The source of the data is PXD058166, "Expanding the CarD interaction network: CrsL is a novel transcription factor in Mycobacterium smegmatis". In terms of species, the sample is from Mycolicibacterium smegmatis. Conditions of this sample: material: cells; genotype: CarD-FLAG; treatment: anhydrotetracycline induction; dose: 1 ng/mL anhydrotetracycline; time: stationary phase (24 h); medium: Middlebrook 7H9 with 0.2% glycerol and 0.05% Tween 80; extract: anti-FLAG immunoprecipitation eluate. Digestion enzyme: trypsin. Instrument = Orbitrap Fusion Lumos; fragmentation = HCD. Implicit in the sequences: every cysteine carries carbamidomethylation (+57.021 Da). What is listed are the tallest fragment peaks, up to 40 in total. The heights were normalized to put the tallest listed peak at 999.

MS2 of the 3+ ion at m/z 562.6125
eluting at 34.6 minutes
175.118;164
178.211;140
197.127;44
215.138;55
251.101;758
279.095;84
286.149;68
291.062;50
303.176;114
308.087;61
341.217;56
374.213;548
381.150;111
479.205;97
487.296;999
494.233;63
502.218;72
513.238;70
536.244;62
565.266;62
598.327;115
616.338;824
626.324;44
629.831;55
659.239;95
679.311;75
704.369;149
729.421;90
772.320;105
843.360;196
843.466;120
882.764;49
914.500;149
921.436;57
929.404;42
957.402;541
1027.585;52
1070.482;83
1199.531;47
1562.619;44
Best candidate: DYDQHLANIEIAQR
Assignment confidence: almost certain
Mods: none; Elemental formula: C72H112N22O25; Monoisotopic mass: 1684.8169 Da; Error: -0.7 ppm; Intensity explained: 85%; Cleavages seen: 10 of 13; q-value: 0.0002; Taxon: Mycolicibacterium smegmatis; Measured neutral mass: 1684.816 Da; Order taken from the database: D1-Y2, D3-H5
Peak identities:
* 175.118 = y1
* 303.176 = y2
* 374.213 = y3
* 487.296 = y4
* 616.338 = y5
* 729.421 = y6
* 843.466 = y7
* 914.500 = y8
* 1027.585 = y9
* 704.369 = y12++
* 279.095 = b2
* 659.239 = b5
* 772.320 = b6
* 843.360 = b7
* 957.402 = b8
* 479.205 = b8++
* 1070.482 = b9
* 1199.531 = b10
* 286.149 = y2-NH3
* 598.327 = y5-H2O
* 251.101 = a2
* 929.404 = a8
* 381.150 = internal DQH
* 494.233 = internal DQHL